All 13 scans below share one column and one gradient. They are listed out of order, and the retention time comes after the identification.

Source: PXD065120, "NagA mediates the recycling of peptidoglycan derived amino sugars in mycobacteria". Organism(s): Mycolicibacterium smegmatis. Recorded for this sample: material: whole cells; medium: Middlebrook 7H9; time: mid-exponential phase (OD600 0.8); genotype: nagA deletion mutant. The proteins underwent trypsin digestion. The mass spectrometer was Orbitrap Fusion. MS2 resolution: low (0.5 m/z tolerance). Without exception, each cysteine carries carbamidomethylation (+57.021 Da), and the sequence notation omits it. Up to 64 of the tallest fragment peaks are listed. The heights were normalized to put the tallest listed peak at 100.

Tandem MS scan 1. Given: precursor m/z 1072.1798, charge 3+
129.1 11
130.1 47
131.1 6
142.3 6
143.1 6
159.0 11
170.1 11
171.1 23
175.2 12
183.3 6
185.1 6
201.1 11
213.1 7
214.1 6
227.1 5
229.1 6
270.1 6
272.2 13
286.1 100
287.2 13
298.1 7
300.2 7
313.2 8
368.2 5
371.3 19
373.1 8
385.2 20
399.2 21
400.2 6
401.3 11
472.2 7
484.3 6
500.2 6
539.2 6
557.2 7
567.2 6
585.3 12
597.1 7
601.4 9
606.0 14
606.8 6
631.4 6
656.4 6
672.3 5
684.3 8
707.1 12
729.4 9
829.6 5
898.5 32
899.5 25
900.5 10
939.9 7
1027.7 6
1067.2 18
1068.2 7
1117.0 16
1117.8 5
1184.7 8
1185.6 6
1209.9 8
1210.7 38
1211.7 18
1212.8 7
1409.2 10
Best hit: VADLPDGEWVTEDFLDSDPSKPEGMVPIR
ID confidence: 99%
Peak assignments:
143.1 → a2
159.0 → imm(W)
171.1 → b2
175.2 → y1
270.1 → y2-H2O
286.1 → b3
368.2 → y3-NH3
371.3 → a4
385.2 → y3
399.2 → b4
400.2 → b4 13C
401.3 → y7++
484.3 → y4
557.2 → y10++
606.0 → y11++
672.3 → y6
707.1 → y13++
898.5 → y8
1067.2 → y19++
1117.0 → y20++
1209.9 → y21++
1210.7 → y11
1211.7 → y11 13C
RT: 103.4 min

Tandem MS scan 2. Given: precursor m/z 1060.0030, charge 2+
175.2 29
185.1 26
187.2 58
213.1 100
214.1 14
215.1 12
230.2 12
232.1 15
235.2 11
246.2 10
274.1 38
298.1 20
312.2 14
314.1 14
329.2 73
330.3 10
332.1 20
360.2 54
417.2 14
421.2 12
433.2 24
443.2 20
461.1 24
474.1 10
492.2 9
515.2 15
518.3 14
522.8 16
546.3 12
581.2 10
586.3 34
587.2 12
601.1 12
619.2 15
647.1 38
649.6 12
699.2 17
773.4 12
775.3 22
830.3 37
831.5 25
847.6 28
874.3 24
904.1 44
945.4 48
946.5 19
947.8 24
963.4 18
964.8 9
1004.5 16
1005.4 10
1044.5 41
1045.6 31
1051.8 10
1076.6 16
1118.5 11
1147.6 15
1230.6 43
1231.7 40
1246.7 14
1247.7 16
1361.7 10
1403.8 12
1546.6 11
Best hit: TLPDFPSMWVDMLAGEPGR
ID confidence: 99%
Peak assignments:
175.2 → y1
187.2 → a2
232.1 → y2
312.2 → b3
329.2 → y3
515.2 → y5
522.8 → y10++
546.3 → a5
586.3 → y6
587.2 → y6 13C
773.4 → y14++
830.3 → y8
831.5 → y8 13C
945.4 → y9
946.5 → y9 13C
1044.5 → y10
1045.6 → y10 13C
1230.6 → y11
1231.7 → y11 13C
1361.7 → y12
RT: 109.1 min

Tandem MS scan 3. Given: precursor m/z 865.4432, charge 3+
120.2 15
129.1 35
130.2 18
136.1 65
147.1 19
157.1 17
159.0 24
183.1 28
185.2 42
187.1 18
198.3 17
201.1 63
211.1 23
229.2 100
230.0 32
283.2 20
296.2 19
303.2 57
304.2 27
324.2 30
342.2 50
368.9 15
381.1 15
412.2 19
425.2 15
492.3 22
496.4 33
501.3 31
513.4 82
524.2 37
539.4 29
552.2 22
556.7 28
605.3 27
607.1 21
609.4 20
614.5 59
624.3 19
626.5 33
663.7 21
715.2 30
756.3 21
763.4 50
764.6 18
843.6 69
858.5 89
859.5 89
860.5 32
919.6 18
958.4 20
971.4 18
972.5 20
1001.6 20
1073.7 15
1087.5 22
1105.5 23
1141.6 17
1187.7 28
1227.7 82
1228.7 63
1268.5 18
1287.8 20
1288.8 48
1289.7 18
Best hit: LADDHGFTTFYVPEHTHIPIKR
ID confidence: 99%
Peak assignments:
120.2 → imm(F)
136.1 → imm(Y)
157.1 → a2 or y1-H2O
185.2 → b2
303.2 → y2
501.3 → y8++
513.4 → y4
552.2 → b5
609.4 → y5-NH3 or b6
614.5 → y10++
626.5 → y5
663.7 → y11++
756.3 → b7
763.4 → y6
764.6 → y6 13C
859.5 → parent-H2O+++
958.4 → b9
1001.6 → y8
1087.5 → b10-H2O
1105.5 → b10
1227.7 → y10
1228.7 → y10 13C
1268.5 → b11
RT: 50.7 min

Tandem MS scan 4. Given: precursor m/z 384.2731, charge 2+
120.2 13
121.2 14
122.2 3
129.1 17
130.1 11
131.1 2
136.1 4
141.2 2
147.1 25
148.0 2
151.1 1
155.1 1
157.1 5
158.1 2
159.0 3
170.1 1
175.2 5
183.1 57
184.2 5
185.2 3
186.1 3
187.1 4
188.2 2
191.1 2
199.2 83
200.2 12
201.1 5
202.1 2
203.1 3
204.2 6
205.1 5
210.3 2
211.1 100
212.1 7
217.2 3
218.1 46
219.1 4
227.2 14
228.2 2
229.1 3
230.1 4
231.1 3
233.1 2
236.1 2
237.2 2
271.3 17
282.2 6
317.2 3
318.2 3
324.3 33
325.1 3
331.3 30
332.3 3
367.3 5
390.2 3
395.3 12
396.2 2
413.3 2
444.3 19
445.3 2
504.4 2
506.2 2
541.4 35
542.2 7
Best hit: LLPLIAK
ID confidence: 99%
Peak assignments:
129.1 → y1-H2O
147.1 → y1
199.2 → a2
218.1 → y2
227.2 → b2
271.3 → y5++
324.3 → b3
331.3 → y3
444.3 → y4
445.3 → y4 13C
541.4 → y5
542.2 → y5 13C
RT: 53.3 min

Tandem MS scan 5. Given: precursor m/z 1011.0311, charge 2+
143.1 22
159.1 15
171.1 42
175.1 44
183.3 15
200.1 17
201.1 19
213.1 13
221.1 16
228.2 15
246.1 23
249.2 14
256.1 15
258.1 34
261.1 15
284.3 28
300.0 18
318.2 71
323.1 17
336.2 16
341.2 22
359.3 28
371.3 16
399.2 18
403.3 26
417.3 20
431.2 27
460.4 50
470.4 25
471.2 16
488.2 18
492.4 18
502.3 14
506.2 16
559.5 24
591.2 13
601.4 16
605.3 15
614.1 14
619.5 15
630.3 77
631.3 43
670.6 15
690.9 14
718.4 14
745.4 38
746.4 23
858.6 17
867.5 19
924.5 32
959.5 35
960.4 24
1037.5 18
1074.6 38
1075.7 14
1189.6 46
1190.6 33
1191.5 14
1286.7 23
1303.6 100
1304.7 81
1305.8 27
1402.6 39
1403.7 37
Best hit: IGISTFVNDDTIDAVTLAR
ID confidence: 99%
Peak assignments:
143.1 → a2
171.1 → b2
175.1 → y1
228.2 → y2-H2O
246.1 → y2
256.1 → a3
284.3 → b3
341.2 → y3-H2O
359.3 → y3
371.3 → b4
460.4 → y4
601.4 → b6-H2O
630.3 → y6
718.4 → b7
745.4 → y7
746.4 → y7 13C
858.6 → y8
959.5 → y9
960.4 → y9 13C
1074.6 → y10
1075.7 → y10 13C
1189.6 → y11
1190.6 → y11 13C
1303.6 → y12
1304.7 → y12 13C
1402.6 → y13
1403.7 → y13 13C
RT: 102.9 min

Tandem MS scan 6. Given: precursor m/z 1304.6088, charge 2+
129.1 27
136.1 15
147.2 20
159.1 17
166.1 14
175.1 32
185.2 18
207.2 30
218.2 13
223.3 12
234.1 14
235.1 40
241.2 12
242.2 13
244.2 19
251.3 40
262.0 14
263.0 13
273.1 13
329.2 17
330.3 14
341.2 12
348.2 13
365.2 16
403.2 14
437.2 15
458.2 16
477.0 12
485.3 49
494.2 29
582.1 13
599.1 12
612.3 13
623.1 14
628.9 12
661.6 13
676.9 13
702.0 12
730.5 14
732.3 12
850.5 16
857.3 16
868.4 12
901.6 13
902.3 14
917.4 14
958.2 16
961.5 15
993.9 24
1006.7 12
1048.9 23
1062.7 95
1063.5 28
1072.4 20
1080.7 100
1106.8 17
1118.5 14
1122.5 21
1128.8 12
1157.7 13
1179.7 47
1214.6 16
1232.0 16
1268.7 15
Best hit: LHPHPPQGNPLGEDFDYAEEFAK
ID confidence: 99%
Peak assignments:
129.1 → y1-H2O
136.1 → imm(Y)
147.2 → y1
218.2 → y2
223.3 → a2
251.3 → b2
348.2 → b3
365.2 → y3
485.3 → b4
494.2 → y4
857.3 → y7
901.6 → y16++
961.5 → b9-NH3
1062.7 → y19++
1179.7 → y21++
RT: 69.7 min

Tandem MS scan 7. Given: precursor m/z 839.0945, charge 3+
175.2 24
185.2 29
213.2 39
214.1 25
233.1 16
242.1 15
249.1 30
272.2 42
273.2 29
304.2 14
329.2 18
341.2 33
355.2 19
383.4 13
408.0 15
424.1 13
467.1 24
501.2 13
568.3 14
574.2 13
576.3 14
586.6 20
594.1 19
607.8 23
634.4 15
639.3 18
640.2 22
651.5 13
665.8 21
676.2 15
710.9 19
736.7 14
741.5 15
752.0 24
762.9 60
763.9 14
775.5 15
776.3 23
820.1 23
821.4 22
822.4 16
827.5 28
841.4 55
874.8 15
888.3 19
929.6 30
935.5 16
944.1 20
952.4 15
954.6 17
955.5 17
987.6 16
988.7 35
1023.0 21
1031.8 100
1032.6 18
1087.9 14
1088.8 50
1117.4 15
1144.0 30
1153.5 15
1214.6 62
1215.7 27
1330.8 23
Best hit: VLQLSAEHSAGAHPYLTTPEHTR
ID confidence: 99%
Peak assignments:
175.2 → y1
185.2 → a2
213.2 → b2
341.2 → b3
467.1 → b14+++
607.8 → y10++
639.3 → y5
651.5 → b13++
676.2 → y11++
741.5 → b7
776.3 → y14++
841.4 → y7
888.3 → y16++ or b17++
952.4 → y17++
954.6 → y8
987.6 → b19++
1031.8 → y19++
1117.4 → y9
1214.6 → y10
1215.7 → y10 13C
RT: 34.5 min

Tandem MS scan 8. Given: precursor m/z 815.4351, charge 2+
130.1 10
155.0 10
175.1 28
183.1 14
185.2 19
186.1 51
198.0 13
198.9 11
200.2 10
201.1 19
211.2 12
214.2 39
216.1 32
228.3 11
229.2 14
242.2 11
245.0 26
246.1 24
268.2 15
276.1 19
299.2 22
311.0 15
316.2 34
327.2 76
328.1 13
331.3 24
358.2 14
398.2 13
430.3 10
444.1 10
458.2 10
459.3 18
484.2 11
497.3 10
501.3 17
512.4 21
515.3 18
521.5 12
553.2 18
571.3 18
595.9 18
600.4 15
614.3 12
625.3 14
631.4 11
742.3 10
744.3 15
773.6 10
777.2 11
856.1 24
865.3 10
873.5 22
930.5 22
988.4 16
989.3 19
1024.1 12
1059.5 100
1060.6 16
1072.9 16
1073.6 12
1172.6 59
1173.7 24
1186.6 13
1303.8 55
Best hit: NVLMIADEIQSGLAR
ID confidence: 99%
Peak assignments:
175.1 → y1
186.1 → a2
214.2 → b2
246.1 → y2
299.2 → a3
327.2 → b3
398.2 → y4-H2O
430.3 → a4
458.2 → b4
571.3 → b5
614.3 → y6-NH3 or a6
625.3 → b6-NH3
631.4 → y6
873.5 → y8
988.4 → y9
1059.5 → y10
1060.6 → y10 13C
1172.6 → y11
1173.7 → y11 13C
1186.6 → a11
1303.8 → y12
RT: 97.5 min

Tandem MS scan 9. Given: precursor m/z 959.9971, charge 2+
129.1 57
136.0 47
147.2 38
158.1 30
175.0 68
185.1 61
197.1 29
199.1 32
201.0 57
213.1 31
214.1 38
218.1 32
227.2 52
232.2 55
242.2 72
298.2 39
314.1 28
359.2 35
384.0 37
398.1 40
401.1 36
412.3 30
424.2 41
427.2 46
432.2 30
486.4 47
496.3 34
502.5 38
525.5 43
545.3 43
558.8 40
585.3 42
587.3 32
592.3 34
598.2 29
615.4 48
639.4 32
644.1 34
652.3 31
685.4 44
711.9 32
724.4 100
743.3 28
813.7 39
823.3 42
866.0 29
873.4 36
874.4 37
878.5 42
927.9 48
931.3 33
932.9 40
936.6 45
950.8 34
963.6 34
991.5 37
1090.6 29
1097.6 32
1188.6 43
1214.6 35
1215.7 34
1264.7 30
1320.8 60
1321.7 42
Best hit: LQEDLGLDVLVHGEPER
ID confidence: 99%
Peak assignments:
158.1 → y1-NH3
175.0 → y1
214.1 → a2
242.2 → b2
401.1 → y3
486.4 → b4
587.3 → y5
724.4 → y6
823.3 → y7
936.6 → y8
950.8 → parent-H2O++
1320.8 → y12
1321.7 → y12 13C
RT: 75.9 min

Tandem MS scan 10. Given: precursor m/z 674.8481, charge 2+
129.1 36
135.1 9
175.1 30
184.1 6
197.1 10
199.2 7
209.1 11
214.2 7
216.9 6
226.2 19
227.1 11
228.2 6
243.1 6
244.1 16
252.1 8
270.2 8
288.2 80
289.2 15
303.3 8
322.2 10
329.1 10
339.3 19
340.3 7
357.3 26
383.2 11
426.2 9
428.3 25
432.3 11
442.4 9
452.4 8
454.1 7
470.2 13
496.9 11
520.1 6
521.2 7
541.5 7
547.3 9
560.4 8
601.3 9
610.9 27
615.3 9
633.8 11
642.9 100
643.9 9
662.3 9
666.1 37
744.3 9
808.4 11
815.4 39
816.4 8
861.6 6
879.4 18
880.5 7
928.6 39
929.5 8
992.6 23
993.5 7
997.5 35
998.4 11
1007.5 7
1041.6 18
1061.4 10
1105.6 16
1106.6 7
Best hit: DKLLANM(ox)DEKR
ID confidence: 98%
Peak assignments:
175.1 → y1
226.2 → b2-H2O
244.1 → b2
303.3 → y2
329.1 → a3
339.3 → b3-H2O
357.3 → b3
432.3 → y3
442.4 → a4
452.4 → b4-H2O
496.9 → y8++
541.5 → b5
547.3 → y4
666.1 → parent-H2O++
808.4 → y6
879.4 → y7
880.5 → y7 13C
992.6 → y8
993.5 → y8 13C
1105.6 → y9
1106.6 → y9 13C
RT: 20.4 min

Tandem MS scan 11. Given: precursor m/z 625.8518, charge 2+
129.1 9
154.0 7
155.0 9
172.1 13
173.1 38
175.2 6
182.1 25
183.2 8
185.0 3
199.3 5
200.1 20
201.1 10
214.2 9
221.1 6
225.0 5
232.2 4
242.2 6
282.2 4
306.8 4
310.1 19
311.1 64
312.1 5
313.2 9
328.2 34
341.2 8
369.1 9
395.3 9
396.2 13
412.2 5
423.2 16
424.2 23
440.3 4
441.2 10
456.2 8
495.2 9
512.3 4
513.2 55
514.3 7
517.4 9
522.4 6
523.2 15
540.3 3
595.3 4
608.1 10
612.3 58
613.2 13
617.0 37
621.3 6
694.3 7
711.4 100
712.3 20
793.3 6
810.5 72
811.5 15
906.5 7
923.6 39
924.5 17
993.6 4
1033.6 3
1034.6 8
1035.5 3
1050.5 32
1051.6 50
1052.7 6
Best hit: QAQLVVVGSHGR
ID confidence: 99%
Peak assignments:
172.1 → a2
175.2 → y1
182.1 → b2-H2O
200.1 → b2
214.2 → y2-H2O
232.2 → y2
306.8 → y6++
310.1 → b3-H2O
311.1 → b3-NH3
328.2 → b3
369.1 → y3
423.2 → b4-H2O
424.2 → b4-NH3
441.2 → b4
456.2 → y4
495.2 → y5-H2O
512.3 → a5
513.2 → y5
514.3 → y5 13C
517.4 → y10-H2O++
522.4 → b5-H2O
523.2 → b5-NH3
540.3 → b5
595.3 → y6-NH3
612.3 → y6
613.2 → y6 13C
617.0 → parent-H2O++
621.3 → b6-H2O
694.3 → y7-NH3
711.4 → y7
712.3 → y7 13C
810.5 → y8
811.5 → y8 13C
906.5 → y9-NH3
923.6 → y9
924.5 → y9 13C
1033.6 → y10-H2O
1034.6 → y10-NH3
1035.5 → y10-NH3 13C
1051.6 → y10
1052.7 → y10 13C
RT: 26.7 min

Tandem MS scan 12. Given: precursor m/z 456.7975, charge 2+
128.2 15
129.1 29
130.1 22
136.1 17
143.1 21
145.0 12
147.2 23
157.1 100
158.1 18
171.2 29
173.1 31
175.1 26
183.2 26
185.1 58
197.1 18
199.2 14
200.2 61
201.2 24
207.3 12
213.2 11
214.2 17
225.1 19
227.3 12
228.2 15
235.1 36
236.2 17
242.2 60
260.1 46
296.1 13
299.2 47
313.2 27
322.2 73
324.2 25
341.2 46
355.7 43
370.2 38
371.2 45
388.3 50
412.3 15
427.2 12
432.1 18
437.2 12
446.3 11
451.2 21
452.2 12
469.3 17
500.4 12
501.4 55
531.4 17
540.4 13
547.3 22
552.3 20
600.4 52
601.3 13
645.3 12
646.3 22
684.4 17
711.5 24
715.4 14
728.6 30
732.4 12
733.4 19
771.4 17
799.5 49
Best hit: IAQVIQIK
ID confidence: 99%
Peak assignments:
129.1 → y1-H2O
147.2 → y1
157.1 → a2
185.1 → b2
242.2 → y2-H2O
260.1 → y2
296.1 → b3-NH3
313.2 → b3
370.2 → y3-H2O
388.3 → y3
412.3 → b4
501.4 → y4
600.4 → y5
601.3 → y5 13C
728.6 → y6
799.5 → y7
RT: 40.6 min

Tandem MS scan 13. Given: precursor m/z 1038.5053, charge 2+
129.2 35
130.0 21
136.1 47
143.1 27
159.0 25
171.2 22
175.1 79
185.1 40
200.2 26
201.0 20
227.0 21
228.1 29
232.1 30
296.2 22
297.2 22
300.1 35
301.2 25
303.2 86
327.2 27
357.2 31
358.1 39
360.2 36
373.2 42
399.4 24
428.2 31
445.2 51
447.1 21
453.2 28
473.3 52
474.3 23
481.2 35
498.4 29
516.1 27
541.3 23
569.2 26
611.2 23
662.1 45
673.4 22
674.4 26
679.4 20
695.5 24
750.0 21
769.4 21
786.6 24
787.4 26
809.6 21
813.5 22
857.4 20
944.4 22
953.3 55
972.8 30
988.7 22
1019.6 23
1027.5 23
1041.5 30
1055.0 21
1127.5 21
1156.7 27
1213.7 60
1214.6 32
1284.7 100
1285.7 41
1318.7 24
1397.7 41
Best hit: SDGNAAYIAGDLAYYLDKR
ID confidence: 99%
Peak assignments:
136.1 → imm(Y)
175.1 → y1 or a2
185.1 → b2-H2O
232.1 → a3
303.2 → y2
357.2 → b4-NH3
428.2 → b5-NH3
445.2 → b5
516.1 → b6
679.4 → b7
857.4 → y6
1041.5 → y8
1156.7 → y9
1213.7 → y10
1214.6 → y10 13C
1284.7 → y11
1285.7 → y11 13C
1397.7 → y12
RT: 88.5 min